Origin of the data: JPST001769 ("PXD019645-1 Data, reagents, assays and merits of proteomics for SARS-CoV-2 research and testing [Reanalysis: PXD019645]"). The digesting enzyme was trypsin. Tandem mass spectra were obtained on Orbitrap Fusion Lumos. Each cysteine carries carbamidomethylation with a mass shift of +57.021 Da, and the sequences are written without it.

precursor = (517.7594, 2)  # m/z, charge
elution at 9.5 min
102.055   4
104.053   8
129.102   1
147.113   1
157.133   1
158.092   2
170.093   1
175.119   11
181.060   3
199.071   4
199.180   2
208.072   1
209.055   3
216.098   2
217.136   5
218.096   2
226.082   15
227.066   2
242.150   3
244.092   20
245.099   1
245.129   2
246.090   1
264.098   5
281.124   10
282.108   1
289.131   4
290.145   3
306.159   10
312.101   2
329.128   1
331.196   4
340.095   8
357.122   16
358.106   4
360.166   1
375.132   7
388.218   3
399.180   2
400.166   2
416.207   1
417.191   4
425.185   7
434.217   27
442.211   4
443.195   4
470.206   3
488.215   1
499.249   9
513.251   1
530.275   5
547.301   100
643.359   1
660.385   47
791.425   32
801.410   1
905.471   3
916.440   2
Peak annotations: 175.12 = y1 | 306.16 = y2 | 434.22 = y3 | 547.30 = y4 | 660.39 = y5 | 791.43 = y6 | 905.47 = y7 | 244.09 = b2 | 375.13 = b3 | 488.22 = b4 | 158.09 = y1-NH3 | 289.13 = y2-NH3 | 416.21 = y3-H2O | 417.19 = y3-NH3 | 530.28 = y4-NH3 | 643.36 = y5-NH3 | 226.08 = b2-H2O | 227.07 = b2-NH3 | 357.12 = b3-H2O | 358.11 = b3-NH3 | 470.21 = b4-H2O | 102.06 = a1 | 216.10 = a2 | 218.10 = int NM-CO | 242.15 = int LQ | 246.09 = int NM | 104.05 = immonium M
Rank 1: ENMILQMR
Confidence in the match: secure, 99%
Other contenders: n/a
Elemental formula: C42H75N13O13S2
Theoretical neutral mass: 1033.5049 Da
Mass error: -0.6 ppm
Cleavages seen: 7 of 7
Order not shown by the fragments: none